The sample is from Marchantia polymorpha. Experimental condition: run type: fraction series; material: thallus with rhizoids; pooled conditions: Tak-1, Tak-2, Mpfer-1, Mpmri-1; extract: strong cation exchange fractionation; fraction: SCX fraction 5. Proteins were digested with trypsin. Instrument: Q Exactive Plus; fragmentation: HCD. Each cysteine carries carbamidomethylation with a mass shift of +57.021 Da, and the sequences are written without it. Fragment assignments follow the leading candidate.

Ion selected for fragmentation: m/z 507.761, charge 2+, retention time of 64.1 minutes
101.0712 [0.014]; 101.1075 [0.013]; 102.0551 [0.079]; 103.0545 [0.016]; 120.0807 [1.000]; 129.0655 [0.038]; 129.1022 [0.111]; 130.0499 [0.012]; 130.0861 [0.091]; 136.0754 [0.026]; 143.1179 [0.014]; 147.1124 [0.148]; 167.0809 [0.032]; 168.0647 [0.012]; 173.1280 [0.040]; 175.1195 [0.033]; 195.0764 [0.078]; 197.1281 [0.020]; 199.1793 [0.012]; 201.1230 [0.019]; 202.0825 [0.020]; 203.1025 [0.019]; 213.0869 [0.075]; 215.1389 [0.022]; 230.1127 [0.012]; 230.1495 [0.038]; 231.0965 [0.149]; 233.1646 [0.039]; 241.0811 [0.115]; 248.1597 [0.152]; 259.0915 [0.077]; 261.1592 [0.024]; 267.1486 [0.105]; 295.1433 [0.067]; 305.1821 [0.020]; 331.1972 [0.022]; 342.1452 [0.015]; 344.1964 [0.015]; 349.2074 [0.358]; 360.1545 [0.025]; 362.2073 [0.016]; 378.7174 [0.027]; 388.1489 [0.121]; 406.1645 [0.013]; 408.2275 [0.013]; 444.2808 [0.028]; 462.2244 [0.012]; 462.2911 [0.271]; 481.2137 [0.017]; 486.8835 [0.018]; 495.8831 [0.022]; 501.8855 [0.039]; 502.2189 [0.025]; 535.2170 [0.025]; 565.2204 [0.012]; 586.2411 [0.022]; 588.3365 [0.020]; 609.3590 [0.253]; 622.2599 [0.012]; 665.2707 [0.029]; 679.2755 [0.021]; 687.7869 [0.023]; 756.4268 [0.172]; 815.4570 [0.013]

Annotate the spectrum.
147.1124 (y1); 248.1597 (y2); 349.2074 (y3); 462.2911 (y4); 609.3590 (y5); 305.1821 (y5^2); 756.4268 (y6); 378.7174 (y6^2); 259.0915 (b2); 406.1645 (b3); 129.1022 (y1-H2O); 130.0861 (y1-NH3); 230.1495 (y2-H2O); 331.1972 (y3-H2O); 444.2808 (y4-H2O); 241.0811 (b2-H2O); 388.1489 (b3-H2O); 535.2170 (b4-H2O); 102.0551 (a1); 231.0965 (a2); 197.1281 (int(IT-H2O)); 203.1025 (int(TT)); 215.1389 (int(IT)); 233.1646 (int(FI-CO)); 261.1592 (int(FI)); 267.1486 (int(FF-CO)); 295.1433 (int(FF)); 344.1964 (int(FIT-H2O)); 362.2073 (int(FIT)); 408.2275 (int(FFI)); 101.1075 (imm(K)); 120.0807 (imm(F))

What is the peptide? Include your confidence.
* EEFFITTK [secure]

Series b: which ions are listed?
b2 and b3.

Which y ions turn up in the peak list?
y1, y2, y3, y4, y5 and y6.

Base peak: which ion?
m/z 120.0807 is imm(F): the immonium ion of phenylalanine.